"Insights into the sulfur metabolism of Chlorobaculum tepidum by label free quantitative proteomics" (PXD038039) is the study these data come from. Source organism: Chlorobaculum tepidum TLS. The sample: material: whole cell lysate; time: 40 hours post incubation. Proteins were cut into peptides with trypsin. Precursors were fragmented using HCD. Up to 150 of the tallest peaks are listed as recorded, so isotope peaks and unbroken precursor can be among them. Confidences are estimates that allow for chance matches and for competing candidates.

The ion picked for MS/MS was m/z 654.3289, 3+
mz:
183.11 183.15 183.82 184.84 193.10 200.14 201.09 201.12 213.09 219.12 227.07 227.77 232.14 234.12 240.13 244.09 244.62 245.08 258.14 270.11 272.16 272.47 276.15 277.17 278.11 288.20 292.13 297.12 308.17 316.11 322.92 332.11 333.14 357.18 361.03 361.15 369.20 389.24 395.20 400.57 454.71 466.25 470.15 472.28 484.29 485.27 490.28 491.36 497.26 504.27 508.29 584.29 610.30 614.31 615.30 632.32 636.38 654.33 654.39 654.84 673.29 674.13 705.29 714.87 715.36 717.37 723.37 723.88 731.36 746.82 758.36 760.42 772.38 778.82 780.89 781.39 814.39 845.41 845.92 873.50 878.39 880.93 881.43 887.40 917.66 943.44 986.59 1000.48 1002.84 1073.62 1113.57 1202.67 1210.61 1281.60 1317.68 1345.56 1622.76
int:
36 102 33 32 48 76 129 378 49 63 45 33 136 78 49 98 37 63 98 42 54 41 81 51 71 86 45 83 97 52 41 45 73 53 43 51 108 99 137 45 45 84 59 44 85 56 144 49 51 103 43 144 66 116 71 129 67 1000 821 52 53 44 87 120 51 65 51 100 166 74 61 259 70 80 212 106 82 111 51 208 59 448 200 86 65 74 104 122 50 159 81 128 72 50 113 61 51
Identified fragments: 276.15 [y_2], 389.24 [y_3], 504.27 [y_4], 632.32 [y_5], 760.42 [y_6], 873.50 [y_7], 986.59 [y_8], 1073.62 [y_9], 1202.67 [y_10], 1317.68 [y_11], 723.37 [y_12^2+], 780.89 [y_13^2+], 845.41 [y_14^2+], 880.93 [y_15^2+], 201.12 [b_2], 272.16 [b_3], 258.14 [y_2-H2O], 614.31 [y_5-H2O], 615.30 [y_5-NH3], 714.87 [y_12-NH3^2+], 772.38 [y_13-NH3^2+], 183.11 [b_2-H2O], 654.33 [parent^3+], 316.11 [internal AED], 332.11 [internal DES], 357.18 [internal QDL], 485.27 [internal LKQD], 715.36 [y_12-NH3^2+ iso1], 781.39 [y_13^2+ iso1], 845.92 [y_14^2+ iso1], 881.43 [y_15^2+ iso1]
Rank 1: TVAEDQDESLLKQDLEK
Confidence: confident, 99%
Runners-up: none close
Calculated mass: 1959.9637 Da
Precursor mass error: +0.6 ppm
Explained intensity: 47%
Backbone bonds with an ion: 14 of 16
Species: Chlorobaculum tepidum
Order not shown by the fragments: T1-V2, E16-K17
Probably mixed in: AGYNFGDETEM(ox)FSQHGR, 3+, precursor 654.61. Ions: 232.14 [y_2], 292.13 [b_3], 369.20 [y_3], 497.26 [y_4], 584.29 [y_5], 731.36 [y_6], 878.39 [y_7]